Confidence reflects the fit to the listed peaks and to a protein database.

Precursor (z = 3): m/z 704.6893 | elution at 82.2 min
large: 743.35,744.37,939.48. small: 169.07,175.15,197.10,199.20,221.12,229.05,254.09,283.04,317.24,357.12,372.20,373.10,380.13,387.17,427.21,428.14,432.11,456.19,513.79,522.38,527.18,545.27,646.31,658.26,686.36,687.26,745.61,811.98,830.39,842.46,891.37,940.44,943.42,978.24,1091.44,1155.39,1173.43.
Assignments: 317.24 y3 +LGK | 432.11 y4 +D | 545.27 y5 +L | 646.31 y6 +T | 743.35 y7 +P | 372.20 y7++ | 842.46 y8 +V | 939.48 y9 +P | 254.09 b3 +GPV | 456.19 b5 +MA | 527.18 b6 +A | 658.26 b7 +M | 830.39 b9 +GD | 943.42 b10 +L | 1173.43 b12 +TE | 513.79 b11-H2O++ | 1155.39 b12-H2O | 357.12 a4 | 687.26 a8 | 744.37 y7 13C | 940.44 y9 13C
Plausible peptides:
1. GPVMAAMGDLTEPVPTLDLGK	0.90
Molecular formula: C92H154N22O30S2; Calculated mass: 2111.0643 Da; Backbone bonds with an ion: 13 of 20; From protein: Myozenin-3 (MYOZ3, Q8TDC0); Protein's organism: Homo sapiens; Residues the ladder does not order: G1-V3, M4-A5, G8-D9, T11-E12, L19-K21

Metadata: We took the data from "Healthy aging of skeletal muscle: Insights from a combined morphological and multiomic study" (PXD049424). The sample is from Homo sapiens. Recorded for this sample: material: skeletal muscle biopsy; clinical group: healthy (no neuromuscular disorder); extract: whole tissue protein lysate, tryptic digest. The peptides result from digestion with trypsin. Measured on Orbitrap Fusion Lumos (HCD). Low-resolution MS/MS; allow 0.5 m/z on fragment masses.